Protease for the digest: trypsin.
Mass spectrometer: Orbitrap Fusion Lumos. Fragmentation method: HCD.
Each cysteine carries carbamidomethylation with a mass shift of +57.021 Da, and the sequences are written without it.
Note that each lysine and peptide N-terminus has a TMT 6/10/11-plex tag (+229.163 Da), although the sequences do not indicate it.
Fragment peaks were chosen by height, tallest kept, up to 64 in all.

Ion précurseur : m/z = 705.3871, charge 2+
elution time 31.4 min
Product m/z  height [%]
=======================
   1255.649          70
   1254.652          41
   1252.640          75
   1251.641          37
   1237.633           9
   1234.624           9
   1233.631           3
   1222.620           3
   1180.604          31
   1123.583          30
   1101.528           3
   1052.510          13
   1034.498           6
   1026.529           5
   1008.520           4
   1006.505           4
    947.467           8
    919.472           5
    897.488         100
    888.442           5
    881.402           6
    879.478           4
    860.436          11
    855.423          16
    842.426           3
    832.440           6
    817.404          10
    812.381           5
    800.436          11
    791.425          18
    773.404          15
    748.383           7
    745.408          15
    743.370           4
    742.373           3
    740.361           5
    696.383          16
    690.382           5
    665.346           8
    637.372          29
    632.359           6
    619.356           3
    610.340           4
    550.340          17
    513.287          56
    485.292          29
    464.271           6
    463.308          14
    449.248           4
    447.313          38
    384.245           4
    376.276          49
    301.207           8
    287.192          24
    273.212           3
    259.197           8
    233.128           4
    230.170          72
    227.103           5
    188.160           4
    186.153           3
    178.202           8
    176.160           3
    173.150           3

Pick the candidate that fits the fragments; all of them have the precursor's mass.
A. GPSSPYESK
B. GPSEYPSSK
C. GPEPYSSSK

The answer is C. How many b and y ions does each candidate match? 8 for A, 10 for B and 17 for C.

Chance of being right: 0.99
Peak annotations: 227.10 -> int PE, 230.17 -> intact tag, 259.20 -> a1, 287.19 -> b1, 376.28 -> y1, 384.25 -> b2, 449.25 -> y6^2+, 463.31 -> y2, 485.29 -> a3, 513.29 -> b3, 550.34 -> y3, 610.34 -> b4, 619.36 -> y4-18, 637.37 -> y4, 696.38 -> parent-18^2+, 745.41 -> a5, 773.40 -> b5, 800.44 -> y5, 832.44 -> a6, 842.43 -> b6-18, 860.44 -> b6, 879.48 -> y6-18, 897.49 -> y6, 919.47 -> a7, 947.47 -> b7, 1006.51 -> a8, 1008.52 -> y7-18, 1026.53 -> y7, 1034.50 -> b8, 1123.58 -> y8